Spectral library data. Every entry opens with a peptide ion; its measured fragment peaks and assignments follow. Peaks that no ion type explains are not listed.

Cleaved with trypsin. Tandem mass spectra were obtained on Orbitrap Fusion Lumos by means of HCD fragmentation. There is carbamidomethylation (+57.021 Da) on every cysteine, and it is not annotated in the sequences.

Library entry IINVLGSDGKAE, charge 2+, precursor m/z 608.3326
mz=86.097 int=781 <imm(L/I)>
mz=199.181 int=1000 <a2>
mz=227.176 int=435 <b2>
mz=327.204 int=237 <int INV>
mz=341.220 int=876 <b3>
mz=404.215 int=169 <y4>
mz=412.293 int=259 <a4>
mz=440.288 int=516 <b4>
mz=519.243 int=80 <y5>
mz=553.372 int=80 <b5>
mz=606.276 int=147 <y6>
mz=663.296 int=888 <y7>
mz=776.380 int=750 <y8>
mz=875.447 int=135 <y9>
mz=989.491 int=410 <y10>
Probability: 99%

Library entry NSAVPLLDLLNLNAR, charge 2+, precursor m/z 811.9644
mz=143.118 int=22 <int AV-CO>
mz=159.077 int=13 <int SA>
mz=171.113 int=11 <int AV>
mz=174.088 int=40 <a2>
mz=175.120 int=39 <y1>
mz=183.150 int=106 <int PL-CO>
mz=184.072 int=31 <b2-H2O>
mz=185.056 int=52 <b2-NH3>
mz=197.129 int=13 <int VP>
mz=201.124 int=13 <int LD-CO>
mz=202.083 int=762 <b2>
mz=211.145 int=94 <int PL>
mz=229.119 int=12 <int LD>
mz=240.135 int=22 <int SAV-H2O>
mz=245.125 int=100 <a3>
mz=246.157 int=14 <y2>
mz=255.110 int=135 <b3-H2O>
mz=256.094 int=38 <b3-NH3>
mz=258.146 int=12 <int SAV>
mz=273.120 int=823 <b3>
mz=324.229 int=29 <int PLL>
mz=344.194 int=49 <a4>
mz=354.178 int=15 <b4-H2O>
mz=355.163 int=17 <b4-NH3>
mz=360.200 int=32 <y3>
mz=372.189 int=154 <b4>
mz=439.257 int=65 <int PLLD>
mz=473.284 int=32 <y4>
mz=552.342 int=23 <int PLLDL>
mz=587.328 int=83 <y5>
mz=626.377 int=99 <y11 2+>
mz=665.426 int=15 <int PLLDLL>
mz=675.912 int=13 <y12 2+>
mz=700.412 int=81 <y6>
mz=928.524 int=157 <y8>
mz=1041.609 int=128 <y9>
mz=1154.692 int=41 <y10>
mz=1234.724 int=31 <y11-NH3>
mz=1251.745 int=1000 <y11>
mz=1350.814 int=27 <y12>
mz=1351.816 int=28 <y12 iso1>
Probability: 99%

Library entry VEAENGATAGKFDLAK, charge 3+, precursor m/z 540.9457
mz=102.055 int=100 <imm(E)>
mz=120.081 int=65 <imm(F)>
mz=129.103 int=185 <y1-H2O>
mz=130.087 int=103 <y1-NH3>
mz=147.113 int=205 <y1>
mz=155.082 int=69 <int AT-H2O>
mz=173.093 int=116 <int AT>
mz=201.088 int=107 <int EA>
mz=201.124 int=1000 <a2>
mz=218.151 int=155 <y2>
mz=229.119 int=654 <b2>
mz=243.110 int=42 <int NGA>
mz=300.157 int=60 <b3>
mz=331.236 int=168 <y3>
mz=372.153 int=41 <int AENG>
mz=446.263 int=69 <y4>
mz=475.771 int=61 <y9 2+>
mz=588.311 int=54 <y12-NH3 2+>
mz=593.332 int=75 <y5>
mz=596.822 int=298 <y12 2+>
mz=652.338 int=91 <y13-H2O 2+>
mz=661.344 int=168 <y13 2+>
mz=687.857 int=82 <y14-H2O 2+>
mz=688.354 int=98 <y14-NH3 2+>
mz=696.862 int=888 <y14 2+>
mz=752.378 int=153 <y15-H2O 2+>
mz=761.383 int=338 <y15 2+>
mz=778.448 int=187 <y7>
mz=849.487 int=136 <y8>
mz=950.533 int=267 <y9>
mz=1021.571 int=61 <y10>
mz=1078.592 int=89 <y11>
mz=1192.636 int=58 <y12>
Probability: 99%